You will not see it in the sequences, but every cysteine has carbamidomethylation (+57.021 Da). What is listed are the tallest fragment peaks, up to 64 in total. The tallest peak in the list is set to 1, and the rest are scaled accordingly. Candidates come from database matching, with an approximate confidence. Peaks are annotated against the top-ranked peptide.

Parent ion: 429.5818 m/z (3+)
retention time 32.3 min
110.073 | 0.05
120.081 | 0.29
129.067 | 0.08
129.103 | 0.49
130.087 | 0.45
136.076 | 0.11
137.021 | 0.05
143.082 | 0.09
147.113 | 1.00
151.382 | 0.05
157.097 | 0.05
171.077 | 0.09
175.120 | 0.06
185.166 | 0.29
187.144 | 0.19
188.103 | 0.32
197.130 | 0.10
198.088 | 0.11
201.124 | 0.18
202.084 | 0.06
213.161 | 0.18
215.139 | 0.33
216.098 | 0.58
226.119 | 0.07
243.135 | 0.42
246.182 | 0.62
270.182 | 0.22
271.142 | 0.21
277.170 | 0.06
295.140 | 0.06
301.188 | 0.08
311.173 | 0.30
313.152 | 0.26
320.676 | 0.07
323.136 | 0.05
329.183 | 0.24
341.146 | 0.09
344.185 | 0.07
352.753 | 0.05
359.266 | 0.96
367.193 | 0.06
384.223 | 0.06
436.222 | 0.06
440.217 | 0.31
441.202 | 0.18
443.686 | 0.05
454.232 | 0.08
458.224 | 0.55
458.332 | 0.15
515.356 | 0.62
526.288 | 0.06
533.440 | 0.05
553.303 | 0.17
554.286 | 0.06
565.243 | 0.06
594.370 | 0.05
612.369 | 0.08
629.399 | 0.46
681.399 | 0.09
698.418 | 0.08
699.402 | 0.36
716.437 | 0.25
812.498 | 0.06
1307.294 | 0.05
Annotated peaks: y(1) = 147.11, y(2) = 246.18, y(3) = 359.27, y(4) = 458.33, y(5) = 515.36, y(6) = 629.40, y(7) = 716.44, b(2) = 216.10, b(3) = 329.18, b(4) = 458.22, y(1)-H2O = 129.10, y(1)-NH3 = 130.09, y(6)-NH3 = 612.37, y(7)-H2O = 698.42, y(7)-NH3 = 699.40, b(2)-H2O = 198.09, b(3)-H2O = 311.17, b(4)-H2O = 440.22, b(4)-NH3 = 441.20, b(5)-H2O = 553.30, b(5)-NH3 = 554.29, a(2) = 188.10, a(3) = 301.19, int GV = 157.10, int VI-CO = 185.17, int TL-CO = 187.14, int TL-H2O = 197.13, int LS = 201.12, int SN = 202.08, int VI = 213.16, int TL = 215.14, int LE = 243.14, int GVI = 270.18, int NGV = 271.14, int TLE = 344.19, int NGVI = 384.22
Match: NTLELSNGVIVK [confident]
Modifications: none | Error: -0.5 ppm | Bond coverage: 10 of 11 | Neutral mass: 1285.724 Da

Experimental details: The sample originates from Homo sapiens. Experimental condition: material: saliva; clinical group: healthy. The protease used was trypsin. Note that fragmentation was by HCD.